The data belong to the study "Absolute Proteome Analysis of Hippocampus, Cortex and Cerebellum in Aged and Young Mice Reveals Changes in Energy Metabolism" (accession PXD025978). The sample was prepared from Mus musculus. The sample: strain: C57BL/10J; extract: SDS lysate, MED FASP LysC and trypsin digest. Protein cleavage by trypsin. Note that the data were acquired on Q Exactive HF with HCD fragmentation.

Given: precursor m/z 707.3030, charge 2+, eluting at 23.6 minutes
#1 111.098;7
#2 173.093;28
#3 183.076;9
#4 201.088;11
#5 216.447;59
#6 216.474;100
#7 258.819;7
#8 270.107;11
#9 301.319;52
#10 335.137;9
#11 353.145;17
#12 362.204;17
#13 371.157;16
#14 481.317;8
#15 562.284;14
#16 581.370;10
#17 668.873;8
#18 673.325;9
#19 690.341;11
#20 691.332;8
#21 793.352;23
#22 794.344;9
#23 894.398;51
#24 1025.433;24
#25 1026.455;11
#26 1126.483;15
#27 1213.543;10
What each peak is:
mz,ion
362.204,y4
562.284,y6 +AE
690.341,y7 +Q
793.352,y8 +C
894.398,y9 +T
1025.433,y10 +M
1126.483,y11 +T
201.088,b2 +EA
673.325,y7-NH3
183.076,b2-H2O
270.107,b3-H2O
371.157,b4-H2O
173.093,a2
Suggested sequence: EASTMTCQAESGAK
Conf.: very strong, 99%
Modifications: none
Molecular formula: C54H92N16O24S2
Theoretical neutral mass: 1412.5912 Da
Error: +0.2 ppm
Explained intensity: 43%
Cleavages seen: 8 of 13
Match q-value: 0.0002
From protein: G protein-regulated inducer of neurite outgrowth 3 (Gprin3, Q8BWS5)
Residues: 288-301
Taxon: Mus musculus
Observed mass: 1412.591 Da
Order not shown by the fragments: E1-A2, A9-E10, S11-K14